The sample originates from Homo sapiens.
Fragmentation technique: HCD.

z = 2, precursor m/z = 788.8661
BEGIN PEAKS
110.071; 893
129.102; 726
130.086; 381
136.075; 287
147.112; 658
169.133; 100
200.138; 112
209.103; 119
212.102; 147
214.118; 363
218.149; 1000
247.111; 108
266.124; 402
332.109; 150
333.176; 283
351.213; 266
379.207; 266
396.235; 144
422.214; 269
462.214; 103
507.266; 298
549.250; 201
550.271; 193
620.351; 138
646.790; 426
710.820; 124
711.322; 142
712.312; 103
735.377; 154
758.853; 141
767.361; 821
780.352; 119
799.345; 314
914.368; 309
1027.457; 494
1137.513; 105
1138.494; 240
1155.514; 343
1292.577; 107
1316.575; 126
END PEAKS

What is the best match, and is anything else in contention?
[Carbamyl]-LGAHQLDSYSEDAK
Conf.: 0.99

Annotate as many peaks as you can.
y1 = 147.112, y2 = 218.149, y3 = 333.176, y4 = 462.214, y5 = 549.250, y6 = 712.312, y7 = 799.345, y8 = 914.368, y9 = 1027.457, y10 = 1155.514, y11 = 1292.577, y11²⁺ = 646.790, y13²⁺ = 710.820, b2 = 214.118, b4 = 422.214, b5 = 550.271, y1-NH3 = 130.086, y2-H2O = 200.138, y10-H2O = 1137.513, y10-NH3 = 1138.494, a1 = 129.102, prec-NH3²⁺ = 780.352, int(AH) = 209.103, int(HQ) = 266.124, int(SED) = 332.109, int(HQL) = 379.207, Imm-H = 110.071, Imm-Y = 136.075, y13²⁺ M+1 = 711.322

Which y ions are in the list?
y1, y2, y3, y4, y5, y6, y7, y8, y9, y10, y11 and y13.

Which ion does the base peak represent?
m/z 218.149 is due to y2, that is, the last 2 residues (AK), charge 1+.